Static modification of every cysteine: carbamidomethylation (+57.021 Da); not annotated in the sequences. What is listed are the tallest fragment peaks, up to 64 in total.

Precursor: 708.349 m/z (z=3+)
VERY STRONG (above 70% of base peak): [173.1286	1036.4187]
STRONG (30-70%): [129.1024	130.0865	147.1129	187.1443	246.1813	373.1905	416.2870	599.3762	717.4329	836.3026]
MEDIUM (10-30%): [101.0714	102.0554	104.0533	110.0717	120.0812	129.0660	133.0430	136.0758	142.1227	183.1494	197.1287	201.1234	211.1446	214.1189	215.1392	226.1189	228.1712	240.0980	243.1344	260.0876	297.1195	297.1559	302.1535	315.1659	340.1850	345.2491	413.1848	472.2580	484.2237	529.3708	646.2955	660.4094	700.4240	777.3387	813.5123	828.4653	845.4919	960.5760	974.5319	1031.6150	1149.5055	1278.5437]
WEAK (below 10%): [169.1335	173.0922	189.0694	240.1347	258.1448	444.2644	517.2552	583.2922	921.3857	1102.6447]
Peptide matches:
1) SICREMSGDLEQGMLAVVK (99%)
Formula: C87H151N25O30S3; Matched intensity: 61%; Protein's organism: Mus musculus; Residues the ladder does not order: S1-I2, C3-R4, S7-G8
Marked peaks: {"147.1129": "y(1)", "246.1813": "y(2)", "345.2491": "y(3)", "173.1286": "y(3)++", "416.2870": "y(4)", "529.3708": "y(5)", "660.4094": "y(6)", "717.4329": "y(7)", "845.4919": "y(8)", "974.5319": "y(9)", "201.1234": "b(2)", "517.2552": "b(4)", "646.2955": "b(5)", "777.3387": "b(6)", "921.3857": "b(8)", "1036.4187": "b(9)", "1149.5055": "b(10)", "1278.5437": "b(11)", "129.1024": "y(1)-H2O", "130.0865": "y(1)-NH3", "228.1712": "y(2)-H2O", "828.4653": "y(8)-NH3", "189.0694": "internal GM", "215.1392": "internal LE-CO", "243.1344": "internal LE", "260.0876": "internal SGD", "302.1535": "internal GML", "373.1905": "internal GMLA", "101.0714": "imm Q", "102.0554": "imm E", "104.0533": "imm M", "133.0430": "imm C(cam)"}
Further peaks fit a co-eluting peptide: VNTAAFLTPLELK, 2+, precursor 708.91. Ions: b(2) 214.1189, b(3) 315.1659, y(5) 599.3762, y(6) 700.4240, y(7) 813.5123, y(8) 960.5760, y(9) 1031.6150, y(10) 1102.6447

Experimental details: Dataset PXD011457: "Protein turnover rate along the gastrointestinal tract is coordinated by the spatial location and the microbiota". Sample organism: Mus musculus. Sample details: fraction: SAX fraction pH 3. Peptides were generated by digestion with trypsin. Fragmented using HCD.